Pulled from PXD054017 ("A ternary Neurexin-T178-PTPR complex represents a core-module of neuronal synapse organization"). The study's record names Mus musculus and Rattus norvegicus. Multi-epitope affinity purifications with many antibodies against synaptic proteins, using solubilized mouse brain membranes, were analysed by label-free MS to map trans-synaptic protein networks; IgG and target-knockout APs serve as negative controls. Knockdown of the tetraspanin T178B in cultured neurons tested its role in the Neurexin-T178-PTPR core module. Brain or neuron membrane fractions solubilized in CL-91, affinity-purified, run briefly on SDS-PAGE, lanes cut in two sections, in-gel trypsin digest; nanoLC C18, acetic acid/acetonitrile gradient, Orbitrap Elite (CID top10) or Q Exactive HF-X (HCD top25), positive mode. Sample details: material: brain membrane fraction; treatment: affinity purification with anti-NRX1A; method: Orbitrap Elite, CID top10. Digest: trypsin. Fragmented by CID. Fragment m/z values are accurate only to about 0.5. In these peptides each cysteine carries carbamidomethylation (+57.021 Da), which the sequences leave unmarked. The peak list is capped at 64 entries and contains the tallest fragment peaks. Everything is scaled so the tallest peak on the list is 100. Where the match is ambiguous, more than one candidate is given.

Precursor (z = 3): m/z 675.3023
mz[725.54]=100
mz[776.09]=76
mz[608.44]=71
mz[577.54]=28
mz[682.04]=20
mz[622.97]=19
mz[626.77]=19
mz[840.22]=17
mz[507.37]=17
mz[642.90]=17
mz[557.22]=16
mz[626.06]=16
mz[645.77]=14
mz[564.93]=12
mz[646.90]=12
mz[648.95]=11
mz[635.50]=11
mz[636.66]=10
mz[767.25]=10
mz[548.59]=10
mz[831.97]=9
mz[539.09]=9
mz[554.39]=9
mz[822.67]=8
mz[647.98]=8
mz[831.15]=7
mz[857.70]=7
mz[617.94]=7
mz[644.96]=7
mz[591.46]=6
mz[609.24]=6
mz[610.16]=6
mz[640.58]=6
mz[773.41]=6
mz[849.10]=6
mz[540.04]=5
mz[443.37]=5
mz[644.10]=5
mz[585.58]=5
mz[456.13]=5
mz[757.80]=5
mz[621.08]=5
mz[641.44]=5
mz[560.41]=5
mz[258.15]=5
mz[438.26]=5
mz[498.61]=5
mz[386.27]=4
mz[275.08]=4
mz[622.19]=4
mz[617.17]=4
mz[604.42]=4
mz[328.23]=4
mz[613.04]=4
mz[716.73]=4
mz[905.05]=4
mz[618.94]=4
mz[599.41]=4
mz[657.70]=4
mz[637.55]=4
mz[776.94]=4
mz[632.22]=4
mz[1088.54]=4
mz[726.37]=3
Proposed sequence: ESEQTSFSDQNPRQDQK
Estimated confidence: 99%
Runners-up: -
PTMs: none | Chemical formula: C81H126N26O35 | Calculated monoisotopic mass: 2022.8879 Da | Precursor neutral mass: 2022.885 Da | Residues the ladder does not order: E1-E3, Q10-D15, Q16-K17
Peak annotations:
m/z 258.15: y2-NH3
m/z 275.08: y2
m/z 456.13: b4-H2O
m/z 507.37: y8++
m/z 557.22: b5-H2O
m/z 564.93: y9++
m/z 608.44: y10++
m/z 682.04: y11++
m/z 725.54: y12++
m/z 776.09: y13++
m/z 840.22: y14++